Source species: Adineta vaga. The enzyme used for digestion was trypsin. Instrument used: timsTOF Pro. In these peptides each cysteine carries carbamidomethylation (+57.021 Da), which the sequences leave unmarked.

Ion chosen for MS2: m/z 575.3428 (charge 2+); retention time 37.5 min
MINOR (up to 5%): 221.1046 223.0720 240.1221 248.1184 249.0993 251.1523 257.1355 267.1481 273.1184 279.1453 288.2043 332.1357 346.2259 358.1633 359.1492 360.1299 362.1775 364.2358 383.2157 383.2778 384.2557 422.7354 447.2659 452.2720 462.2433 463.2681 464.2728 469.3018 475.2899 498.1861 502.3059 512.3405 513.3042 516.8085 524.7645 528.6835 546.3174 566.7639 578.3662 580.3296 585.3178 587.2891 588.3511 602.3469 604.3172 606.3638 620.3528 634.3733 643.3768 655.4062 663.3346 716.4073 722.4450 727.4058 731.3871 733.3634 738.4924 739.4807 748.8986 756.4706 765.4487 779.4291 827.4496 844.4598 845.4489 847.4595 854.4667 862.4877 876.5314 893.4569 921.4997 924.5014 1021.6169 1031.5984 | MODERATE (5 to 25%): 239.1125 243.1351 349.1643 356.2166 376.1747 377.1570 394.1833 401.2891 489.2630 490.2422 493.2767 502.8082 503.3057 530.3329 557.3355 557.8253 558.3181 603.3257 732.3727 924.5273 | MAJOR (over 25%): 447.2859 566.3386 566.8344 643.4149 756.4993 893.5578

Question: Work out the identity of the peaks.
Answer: 239.1125 -> b2-H2O, 243.1351 -> internal-IE, 251.1523 -> internal-HL, 288.2043 -> y2, 356.2166 -> internal-LIE, 364.2358 -> internal-HLI, 376.1747 -> b3-H2O, 377.1570 -> b3-NH3, 383.2778 -> y3-H2O, 384.2557 -> y3-NH3, 394.1833 -> b3, 401.2891 -> y3, 422.7354 -> b7-H2O^2+, 447.2859 -> y7^2+, 469.3018 -> internal-LIEL, 489.2630 -> b4-H2O, 490.2422 -> b4-NH3, 493.2767 -> internal-HLIE, 502.3059 -> y8-H2O^2+, 513.3042 -> y4-NH3, 530.3329 -> y4, 566.3386 -> precursor-H2O^2+, 566.8344 -> precursor-NH3^2+, 602.3469 -> b5-H2O, 603.3257 -> b5-NH3, 620.3528 -> b5, 643.4149 -> y5, 731.3871 -> b6-H2O, 732.3727 -> b6-NH3, 738.4924 -> y6-H2O, 739.4807 -> y6-NH3, 756.4993 -> y6, 844.4598 -> b7-H2O, 845.4489 -> b7-NH3, 862.4877 -> b7, 876.5314 -> y7-NH3, 893.5578 -> y7, 1021.6169 -> y8

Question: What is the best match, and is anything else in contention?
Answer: QQHLIELIR 0.99

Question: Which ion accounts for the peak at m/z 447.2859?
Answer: For m/z 447.2859, the assignment is y7^2+: the last 7 residues (HLIELIR), charge 2+.

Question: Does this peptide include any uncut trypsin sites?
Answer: Missed cleavages: none.

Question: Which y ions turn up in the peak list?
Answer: y2, y3, y4, y5, y6, y7 and y8.